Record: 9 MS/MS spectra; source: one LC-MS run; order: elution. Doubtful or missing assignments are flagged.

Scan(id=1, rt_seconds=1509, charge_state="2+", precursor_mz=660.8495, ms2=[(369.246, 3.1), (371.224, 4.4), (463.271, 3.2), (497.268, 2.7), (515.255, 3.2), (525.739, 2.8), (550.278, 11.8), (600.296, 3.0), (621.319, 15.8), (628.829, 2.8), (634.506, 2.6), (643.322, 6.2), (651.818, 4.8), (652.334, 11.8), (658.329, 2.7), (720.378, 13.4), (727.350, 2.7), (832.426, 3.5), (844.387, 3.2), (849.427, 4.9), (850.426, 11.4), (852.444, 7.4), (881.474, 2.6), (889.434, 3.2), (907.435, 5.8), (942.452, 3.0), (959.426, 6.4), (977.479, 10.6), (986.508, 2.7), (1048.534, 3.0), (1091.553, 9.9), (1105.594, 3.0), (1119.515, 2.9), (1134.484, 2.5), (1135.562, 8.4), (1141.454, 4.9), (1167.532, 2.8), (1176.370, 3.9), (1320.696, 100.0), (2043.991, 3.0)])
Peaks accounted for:
y8: 907.435
y10: 1091.553
b6: 658.329
b9: 986.508
y8-18: 889.434
b7-18: 727.350
precursor-17^2: 652.334
precursor: 1320.696
Candidate peptides:
1) KTAIEDSIQTSK (90%)
Further peaks fit a co-eluting peptide: LASAQEVAGSTSAK (2+), giving b6 600.296, y7 621.319, y9 849.427, y11 1048.534, y12 1135.562

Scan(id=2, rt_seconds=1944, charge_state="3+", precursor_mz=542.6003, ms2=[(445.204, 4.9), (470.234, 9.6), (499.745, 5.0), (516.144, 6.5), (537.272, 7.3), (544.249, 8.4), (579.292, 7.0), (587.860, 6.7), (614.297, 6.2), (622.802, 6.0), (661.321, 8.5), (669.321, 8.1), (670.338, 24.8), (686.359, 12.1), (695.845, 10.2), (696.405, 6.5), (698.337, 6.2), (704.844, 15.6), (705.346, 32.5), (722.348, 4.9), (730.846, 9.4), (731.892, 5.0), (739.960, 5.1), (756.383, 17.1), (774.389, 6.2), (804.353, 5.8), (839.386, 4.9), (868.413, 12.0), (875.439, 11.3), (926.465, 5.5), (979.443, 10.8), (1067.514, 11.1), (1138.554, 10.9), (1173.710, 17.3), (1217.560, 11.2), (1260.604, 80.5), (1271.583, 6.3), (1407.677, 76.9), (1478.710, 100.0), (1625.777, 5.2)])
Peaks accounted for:
y5: 686.359
y10: 1260.604
y11: 1407.677
y12: 1478.710
y5-17: 669.321
y7-17: 926.465
y11-17^2: 695.845
y12-18^2: 730.846
Candidate peptides:
1) FAFSTEKEPERER (90%)

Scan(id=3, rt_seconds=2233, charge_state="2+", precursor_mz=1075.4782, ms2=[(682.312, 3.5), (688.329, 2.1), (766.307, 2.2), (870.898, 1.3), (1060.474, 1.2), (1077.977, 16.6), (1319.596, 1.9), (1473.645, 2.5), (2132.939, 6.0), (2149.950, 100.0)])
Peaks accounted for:
y5: 688.329
y10: 1319.596
Candidate peptides:
1) LDGESSELQEQM[Oxidation]VEQQQR (60%)

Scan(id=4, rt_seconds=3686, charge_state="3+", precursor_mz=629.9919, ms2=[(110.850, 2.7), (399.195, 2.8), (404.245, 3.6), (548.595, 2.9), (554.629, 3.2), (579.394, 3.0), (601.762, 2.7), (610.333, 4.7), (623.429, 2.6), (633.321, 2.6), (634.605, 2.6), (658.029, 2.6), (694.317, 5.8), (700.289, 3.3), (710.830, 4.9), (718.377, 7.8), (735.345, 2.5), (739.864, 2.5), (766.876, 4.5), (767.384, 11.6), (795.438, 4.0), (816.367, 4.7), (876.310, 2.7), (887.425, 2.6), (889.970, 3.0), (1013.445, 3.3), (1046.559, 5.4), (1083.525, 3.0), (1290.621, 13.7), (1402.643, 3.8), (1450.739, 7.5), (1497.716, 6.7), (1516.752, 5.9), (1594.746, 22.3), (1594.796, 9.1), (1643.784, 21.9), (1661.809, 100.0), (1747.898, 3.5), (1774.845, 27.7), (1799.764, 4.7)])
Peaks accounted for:
y3: 404.245
y5: 718.377
y8: 1046.559
y10: 1290.621
y12^2: 766.876
y13: 1661.809
y14: 1774.845
y11-17: 1402.643
y13-18: 1643.784
b13-18: 1594.796
Candidate peptides:
1) IIEIEDEAEKWQKEK (90%)

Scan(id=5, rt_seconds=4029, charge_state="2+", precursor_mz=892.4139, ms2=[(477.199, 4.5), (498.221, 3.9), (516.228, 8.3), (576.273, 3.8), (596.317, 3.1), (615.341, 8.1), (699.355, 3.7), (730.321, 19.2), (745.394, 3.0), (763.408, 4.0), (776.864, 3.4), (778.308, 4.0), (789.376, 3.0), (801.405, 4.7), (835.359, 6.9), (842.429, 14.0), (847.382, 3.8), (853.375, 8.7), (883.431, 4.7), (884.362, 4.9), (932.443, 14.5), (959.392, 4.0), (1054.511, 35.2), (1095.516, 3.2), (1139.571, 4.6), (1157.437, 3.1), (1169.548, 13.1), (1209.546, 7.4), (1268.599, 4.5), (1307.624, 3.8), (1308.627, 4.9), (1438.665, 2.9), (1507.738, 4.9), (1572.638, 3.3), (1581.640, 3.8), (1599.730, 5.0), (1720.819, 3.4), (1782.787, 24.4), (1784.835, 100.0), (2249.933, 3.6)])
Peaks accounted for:
y7: 745.394
y8: 842.429
y10: 1054.511
y11: 1169.548
y12: 1268.599
y15: 1599.730
b5: 516.228
b7: 730.321
y11-18^2: 576.273
b5-18: 498.221
precursor-18^2: 883.431
Candidate peptides:
1) ALDSEVDPDPEGDLGVR (90%)

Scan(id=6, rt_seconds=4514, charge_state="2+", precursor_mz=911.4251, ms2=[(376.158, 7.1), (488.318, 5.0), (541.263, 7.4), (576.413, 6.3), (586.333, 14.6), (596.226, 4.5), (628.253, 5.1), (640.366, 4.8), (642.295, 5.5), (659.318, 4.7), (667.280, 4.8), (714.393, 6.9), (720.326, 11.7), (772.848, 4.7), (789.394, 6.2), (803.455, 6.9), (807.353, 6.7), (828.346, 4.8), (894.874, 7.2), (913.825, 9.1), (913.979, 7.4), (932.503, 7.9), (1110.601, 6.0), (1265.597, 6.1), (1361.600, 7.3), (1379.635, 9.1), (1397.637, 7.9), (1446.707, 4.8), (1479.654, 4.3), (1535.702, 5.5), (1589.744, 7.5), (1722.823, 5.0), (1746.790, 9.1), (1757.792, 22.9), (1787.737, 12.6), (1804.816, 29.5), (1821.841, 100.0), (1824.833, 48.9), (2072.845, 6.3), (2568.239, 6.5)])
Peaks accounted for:
y4: 488.318
y7: 803.455
y8: 932.503
y12: 1446.707
b3: 376.158
precursor: 1821.841
Candidate peptides:
1) M[Oxidation]EVQEQEEDISSLIR (90%)

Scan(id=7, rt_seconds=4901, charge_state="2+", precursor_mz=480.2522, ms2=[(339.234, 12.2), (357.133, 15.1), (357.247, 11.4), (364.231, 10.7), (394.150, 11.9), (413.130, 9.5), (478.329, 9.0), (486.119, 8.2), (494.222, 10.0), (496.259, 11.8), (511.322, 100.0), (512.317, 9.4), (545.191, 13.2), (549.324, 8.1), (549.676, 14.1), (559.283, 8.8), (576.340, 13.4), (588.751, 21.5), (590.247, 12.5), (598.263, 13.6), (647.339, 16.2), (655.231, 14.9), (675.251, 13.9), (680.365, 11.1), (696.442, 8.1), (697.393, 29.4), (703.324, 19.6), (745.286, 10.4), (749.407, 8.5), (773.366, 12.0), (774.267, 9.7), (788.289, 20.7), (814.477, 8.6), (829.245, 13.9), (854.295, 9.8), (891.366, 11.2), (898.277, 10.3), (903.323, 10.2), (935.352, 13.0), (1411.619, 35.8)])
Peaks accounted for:
y3: 357.247
y5: 511.322
y6: 697.393
y6-17: 680.365
Candidate peptides:
1) DFWPGPLK (90%)

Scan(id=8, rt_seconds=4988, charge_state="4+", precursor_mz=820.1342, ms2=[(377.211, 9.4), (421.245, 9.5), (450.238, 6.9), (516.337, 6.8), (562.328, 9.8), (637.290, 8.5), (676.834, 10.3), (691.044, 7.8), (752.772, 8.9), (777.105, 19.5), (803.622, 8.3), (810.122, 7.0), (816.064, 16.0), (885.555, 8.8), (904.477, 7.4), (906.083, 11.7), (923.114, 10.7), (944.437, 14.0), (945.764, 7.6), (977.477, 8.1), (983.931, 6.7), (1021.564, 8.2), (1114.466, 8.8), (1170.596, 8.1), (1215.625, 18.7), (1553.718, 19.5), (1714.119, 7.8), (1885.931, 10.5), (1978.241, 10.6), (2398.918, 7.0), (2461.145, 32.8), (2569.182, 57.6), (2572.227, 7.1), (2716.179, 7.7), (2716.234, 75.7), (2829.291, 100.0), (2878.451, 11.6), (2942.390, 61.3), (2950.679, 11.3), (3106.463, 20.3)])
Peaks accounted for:
y3: 377.211
y11: 1215.625
y24: 2569.182
y25: 2716.234
y25^3: 906.083
y26: 2829.291
y27: 2942.390
b5: 562.328
Candidate peptides:
1) ATYLIM[Oxidation]GGDDGDHFTITTHPESNQGILTTR (60%)

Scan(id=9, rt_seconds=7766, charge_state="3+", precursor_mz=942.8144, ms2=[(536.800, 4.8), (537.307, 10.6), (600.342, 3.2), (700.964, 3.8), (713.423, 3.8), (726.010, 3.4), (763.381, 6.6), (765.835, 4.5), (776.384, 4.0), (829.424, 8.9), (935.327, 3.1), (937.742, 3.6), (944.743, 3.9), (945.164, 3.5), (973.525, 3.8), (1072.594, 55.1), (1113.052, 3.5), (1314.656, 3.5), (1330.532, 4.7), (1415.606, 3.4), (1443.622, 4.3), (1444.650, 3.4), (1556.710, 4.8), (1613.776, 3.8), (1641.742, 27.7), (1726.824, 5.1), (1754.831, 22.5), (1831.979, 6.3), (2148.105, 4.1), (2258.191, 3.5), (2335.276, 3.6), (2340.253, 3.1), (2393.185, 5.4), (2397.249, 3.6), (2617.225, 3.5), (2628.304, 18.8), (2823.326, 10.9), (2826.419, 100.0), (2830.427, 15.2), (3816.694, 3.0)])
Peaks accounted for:
y5: 600.342
y6: 763.381
y9: 1072.594
y9^2: 536.800
y22: 2628.304
y22^2: 1314.656
b14: 1641.742
b15: 1754.831
precursor: 2826.419
Candidate peptides:
1) VVSM[Oxidation]DENFHPLNELIPLVYIQDPK (60%)

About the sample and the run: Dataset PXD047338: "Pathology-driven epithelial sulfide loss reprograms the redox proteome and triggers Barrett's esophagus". Source species: Homo sapiens. Digestion of the proteins employed trypsin. MS/MS acquired on timsTOF Pro 2.